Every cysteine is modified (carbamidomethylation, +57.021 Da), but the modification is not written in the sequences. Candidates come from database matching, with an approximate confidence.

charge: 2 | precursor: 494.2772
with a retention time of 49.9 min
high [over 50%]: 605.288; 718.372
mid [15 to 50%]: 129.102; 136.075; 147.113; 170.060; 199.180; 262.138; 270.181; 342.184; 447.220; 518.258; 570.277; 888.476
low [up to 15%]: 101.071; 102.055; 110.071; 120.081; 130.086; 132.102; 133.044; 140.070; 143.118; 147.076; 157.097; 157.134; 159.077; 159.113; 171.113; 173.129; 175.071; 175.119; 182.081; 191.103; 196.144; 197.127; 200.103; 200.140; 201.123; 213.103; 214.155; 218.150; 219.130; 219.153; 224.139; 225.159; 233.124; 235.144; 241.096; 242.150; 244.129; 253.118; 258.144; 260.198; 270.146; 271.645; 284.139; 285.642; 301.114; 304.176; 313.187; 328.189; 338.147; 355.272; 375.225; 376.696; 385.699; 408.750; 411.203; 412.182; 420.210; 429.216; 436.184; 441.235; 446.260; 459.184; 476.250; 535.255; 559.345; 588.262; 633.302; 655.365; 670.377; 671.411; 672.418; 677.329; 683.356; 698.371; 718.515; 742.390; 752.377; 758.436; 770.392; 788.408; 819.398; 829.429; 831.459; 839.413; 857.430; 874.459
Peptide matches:
1. VGIISAGQDK - 0.99
Elemental formula: C42H74N12O15
Monoisotopic mass: 986.5397 Da
Explained intensity: 40%
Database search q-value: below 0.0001
Order not shown by the fragments: G7-Q8
Fragment annotation: 101.071 -> imm(Q); 129.102 -> a(2); 130.086 -> y(1)-NH3; 147.113 -> y(1); 157.097 -> b(2); 244.129 -> y(2)-H2O; 262.138 -> y(2); 270.181 -> b(3); 301.114 -> int. GQD; 447.220 -> y(4); 518.258 -> y(5); 588.262 -> y(6)-NH3; 605.288 -> y(6); 718.372 -> y(7); 831.459 -> y(8); 888.476 -> y(9)

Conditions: The protein sample was treated with trypsin for digestion. Fragmentation by HCD.